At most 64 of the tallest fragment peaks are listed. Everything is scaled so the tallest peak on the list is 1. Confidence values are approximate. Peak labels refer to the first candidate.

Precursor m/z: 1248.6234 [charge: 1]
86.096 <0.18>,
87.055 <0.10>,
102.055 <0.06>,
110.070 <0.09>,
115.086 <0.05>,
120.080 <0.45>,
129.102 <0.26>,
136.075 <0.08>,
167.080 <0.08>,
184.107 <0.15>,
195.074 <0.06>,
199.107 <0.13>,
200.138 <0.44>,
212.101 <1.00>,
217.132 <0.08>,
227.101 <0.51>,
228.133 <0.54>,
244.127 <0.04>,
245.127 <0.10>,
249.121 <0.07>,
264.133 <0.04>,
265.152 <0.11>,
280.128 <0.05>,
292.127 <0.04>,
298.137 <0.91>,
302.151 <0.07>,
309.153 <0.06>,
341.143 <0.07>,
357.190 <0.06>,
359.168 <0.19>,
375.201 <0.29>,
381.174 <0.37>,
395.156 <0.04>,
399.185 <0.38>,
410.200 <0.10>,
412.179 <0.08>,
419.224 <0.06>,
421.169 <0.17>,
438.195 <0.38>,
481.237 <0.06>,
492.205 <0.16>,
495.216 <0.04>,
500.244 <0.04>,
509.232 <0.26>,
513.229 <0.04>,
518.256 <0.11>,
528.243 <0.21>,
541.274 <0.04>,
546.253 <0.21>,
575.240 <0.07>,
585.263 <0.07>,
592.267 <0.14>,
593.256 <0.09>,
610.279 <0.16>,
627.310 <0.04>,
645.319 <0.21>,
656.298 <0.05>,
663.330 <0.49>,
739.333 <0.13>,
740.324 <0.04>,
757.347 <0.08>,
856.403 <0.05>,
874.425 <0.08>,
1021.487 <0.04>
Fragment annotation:
  265.15 y2+
  663.33 y6+
  874.43 y8+
  1021.49 y9+
  228.13 b2+
  375.20 b3+
  419.22 y4-H2O+
  645.32 y6-H2O+
  87.06 a1+
  200.14 a2+
  280.13 int. PEA-H2O
  298.14 int. PEA
  309.15 int. PNP
  341.14 int. NPE
  359.17 int. FPN
  399.19 int. PEAT
  412.18 int. NPEA
  438.20 int. PNPE
  509.23 int. PNPEA
  546.25 int. PEATF
  610.28 int. PNPEAT
  86.10 immonium L/I
  102.06 immonium E
  120.08 immonium F
Top hit: NIFPNPEATFV (90%)
Modified residues: none
Chemical formula: C59H85N13O17
Theoretical neutral mass: 1247.6186 Da
Precursor mass error: -2.0 ppm
Bonds covered: 4 of 10
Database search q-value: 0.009
From protein: FACT complex subunit SPT16 (SUPT16H, Q9Y5B9)
Organism: Homo sapiens
Observed mass: 1247.616 Da

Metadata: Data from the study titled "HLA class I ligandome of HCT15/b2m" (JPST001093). Source organism: Homo sapiens. Immunopeptidomics study profiling the HLA class I ligandome (peptides presented by HLA class I) of the colorectal cancer cell line HCT15 carrying beta-2-microglobulin (HCT15/b2m). HLA class I complexes were immunoprecipitated with the W6/32 antibody and the eluted peptides analysed by LC-MS/MS; a single run is deposited. Protease: none. Which instrument? Q Exactive.